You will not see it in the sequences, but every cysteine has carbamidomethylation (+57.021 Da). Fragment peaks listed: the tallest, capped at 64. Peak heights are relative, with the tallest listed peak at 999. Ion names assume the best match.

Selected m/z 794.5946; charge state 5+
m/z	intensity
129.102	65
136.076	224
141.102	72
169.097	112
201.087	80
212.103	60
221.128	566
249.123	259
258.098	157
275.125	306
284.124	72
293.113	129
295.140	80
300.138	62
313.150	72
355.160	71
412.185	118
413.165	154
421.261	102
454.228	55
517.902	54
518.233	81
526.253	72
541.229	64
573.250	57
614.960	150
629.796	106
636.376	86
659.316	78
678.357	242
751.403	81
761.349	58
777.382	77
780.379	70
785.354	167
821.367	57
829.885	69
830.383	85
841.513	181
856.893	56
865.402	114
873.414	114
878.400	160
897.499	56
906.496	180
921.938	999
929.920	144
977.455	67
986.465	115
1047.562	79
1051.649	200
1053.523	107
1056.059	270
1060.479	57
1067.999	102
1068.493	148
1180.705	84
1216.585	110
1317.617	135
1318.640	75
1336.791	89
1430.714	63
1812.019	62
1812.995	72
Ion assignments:
841.51	y(7)
421.26	y(7)(2+)
1051.65	y(9)
1180.71	y(10)
1336.79	y(12)
1812.02	y(16)
906.50	y(16)(2+)
1056.06	y(19)(2+)
275.13	b(2)
573.25	b(5)
830.38	b(7)
629.80	b(11)(2+)
829.89	b(16)(2+)
865.40	b(17)(2+)
929.92	b(18)(2+)
878.40	b(25)(3+)
129.10	y(1)-18
897.50	y(16)-18(2+)
1047.56	y(19)-17(2+)
785.35	b(15)-18(2+)
821.37	b(16)-17(2+)
856.89	b(17)-17(2+)
295.14	int(PNT-18)
300.14	int(PAM)
313.15	int(PNT)
355.16	int(PQE)
454.23	int(PQEV)
136.08	Imm-Y
Suggested sequence: HHPSNKEEEGLANGSAAEPAMPNTYGVEPLPQEVLKK
Reliability: fairly confident
Monoisotopic mass: 3967.9374 Da; Matched intensity: 39%; Source protein: DNA replication licensing factor MCM2 (MCM2, P49736); Protein's organism: Homo sapiens; Observed mass: 3967.937 Da

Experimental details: In terms of species, the sample is from Homo sapiens. Recorded for this sample: clinical group: histologically normal; time: fetal; material: ovary; extract: basic reversed-phase peptide fractionation; method: basic reversed-phase fractionation, LTQ Orbitrap Elite; fraction: 05. Digestion of the proteins employed trypsin. The fragmentation method was HCD.